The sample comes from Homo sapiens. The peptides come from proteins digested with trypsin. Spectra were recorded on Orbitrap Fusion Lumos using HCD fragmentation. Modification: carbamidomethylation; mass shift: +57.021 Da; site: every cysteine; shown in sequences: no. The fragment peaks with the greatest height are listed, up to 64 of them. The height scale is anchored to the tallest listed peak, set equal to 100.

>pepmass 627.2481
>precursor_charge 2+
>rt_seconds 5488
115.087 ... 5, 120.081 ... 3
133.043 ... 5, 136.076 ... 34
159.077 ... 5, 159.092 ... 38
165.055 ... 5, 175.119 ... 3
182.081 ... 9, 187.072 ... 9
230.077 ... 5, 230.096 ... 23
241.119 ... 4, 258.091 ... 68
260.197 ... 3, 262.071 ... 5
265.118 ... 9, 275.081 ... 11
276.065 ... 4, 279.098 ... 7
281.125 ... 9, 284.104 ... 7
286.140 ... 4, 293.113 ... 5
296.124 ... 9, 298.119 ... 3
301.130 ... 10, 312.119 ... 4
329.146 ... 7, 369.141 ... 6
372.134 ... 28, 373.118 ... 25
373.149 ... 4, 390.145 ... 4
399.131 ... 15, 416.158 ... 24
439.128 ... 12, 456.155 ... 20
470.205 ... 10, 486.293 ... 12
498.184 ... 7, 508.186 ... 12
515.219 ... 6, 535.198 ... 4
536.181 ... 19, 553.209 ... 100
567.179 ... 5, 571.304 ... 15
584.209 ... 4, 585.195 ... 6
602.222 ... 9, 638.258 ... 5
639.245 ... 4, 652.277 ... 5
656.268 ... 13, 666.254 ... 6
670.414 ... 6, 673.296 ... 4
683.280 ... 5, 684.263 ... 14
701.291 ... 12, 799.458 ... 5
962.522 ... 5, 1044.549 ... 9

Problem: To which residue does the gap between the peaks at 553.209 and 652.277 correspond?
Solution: The residue mass of valine (V) is 99.068, which matches the gap of 99.068.

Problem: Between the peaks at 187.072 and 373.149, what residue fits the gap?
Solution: Gap of 186.077 observed, consistent with residue mass 186.079 for tryptophan (W).

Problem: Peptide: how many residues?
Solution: 10 amino acid residues.

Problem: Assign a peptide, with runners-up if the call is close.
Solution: GEWNDVPCNY [0.99]

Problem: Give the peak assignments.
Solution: 133.043 immonium C(cam), 136.076 immonium Y, 159.077 a2, 159.092 immonium W, 182.081 y1, 187.072 b2, 230.077 internal ND, 230.096 internal PC-CO, 258.091 internal PC, 275.081 internal CN, 279.098 y2-NH3, 296.124 y2, 301.130 internal WN, 329.146 internal NDV, 372.134 internal PCN, 373.149 b3, 416.158 internal WND, 439.128 y3-NH3, 456.155 y3, 535.198 y4-H2O, 536.181 y4-NH3, 553.209 y4, 584.209 b5-H2O, 585.195 b5-NH3, 602.222 b5, 652.277 y5, 673.296 a6, 683.280 b6-H2O, 684.263 b6-NH3, 701.291 b6

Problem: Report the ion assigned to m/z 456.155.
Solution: m/z 456.155 represents y3, namely the last 3 residues (CNY), charge 1+.

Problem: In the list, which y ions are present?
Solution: y1, y2, y3, y4 and y5.